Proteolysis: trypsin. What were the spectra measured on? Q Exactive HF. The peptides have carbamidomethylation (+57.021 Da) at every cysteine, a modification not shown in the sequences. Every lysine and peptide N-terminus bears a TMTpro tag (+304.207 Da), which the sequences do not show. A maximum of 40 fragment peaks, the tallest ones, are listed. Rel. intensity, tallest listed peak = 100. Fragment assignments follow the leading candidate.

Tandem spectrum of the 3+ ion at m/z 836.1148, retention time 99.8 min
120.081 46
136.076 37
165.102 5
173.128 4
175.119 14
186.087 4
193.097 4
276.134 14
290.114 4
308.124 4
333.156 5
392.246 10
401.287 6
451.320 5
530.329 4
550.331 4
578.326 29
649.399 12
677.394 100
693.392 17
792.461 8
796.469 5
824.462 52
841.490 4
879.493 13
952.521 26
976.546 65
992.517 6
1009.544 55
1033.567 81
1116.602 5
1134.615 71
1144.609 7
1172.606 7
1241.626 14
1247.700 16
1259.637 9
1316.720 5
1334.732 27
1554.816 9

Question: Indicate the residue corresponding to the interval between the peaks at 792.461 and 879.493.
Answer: A gap of 87.032 fits serine (S), residue mass 87.032.

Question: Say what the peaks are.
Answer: y1 (175.119); y3 (401.287); y4 (530.329); y5 (693.392); y6 (792.461); y7 (879.493); y8 (976.546); y9 (1033.567); y10 (1134.615); y11 (1247.700); y12 (1334.732); y14 (1554.816); b1 (392.246); b2 (578.326); b3 (677.394); b4 (824.462); b5 (952.521); b6 (1009.544); b7 (1172.606); b8 (1259.637); y10-H2O (1116.602); y12-H2O (1316.720); b6-NH3 (992.517); b8-H2O (1241.626); a2 (550.331); a3 (649.399); a4 (796.469); a7 (1144.609); internal QG (186.087); internal FQ (276.134); internal GYS-H2O (290.114); internal GYS (308.124); internal FQG (333.156); immonium F (120.081); immonium Y (136.076)

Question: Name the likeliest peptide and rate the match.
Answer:
1. SWVFQGYSLTGPSVYELIR | 0.99

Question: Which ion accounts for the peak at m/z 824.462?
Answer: m/z 824.462, ion b4, the first 4 residues (SWVF), charge 1+.

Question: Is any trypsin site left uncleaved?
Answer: The peptide contains none.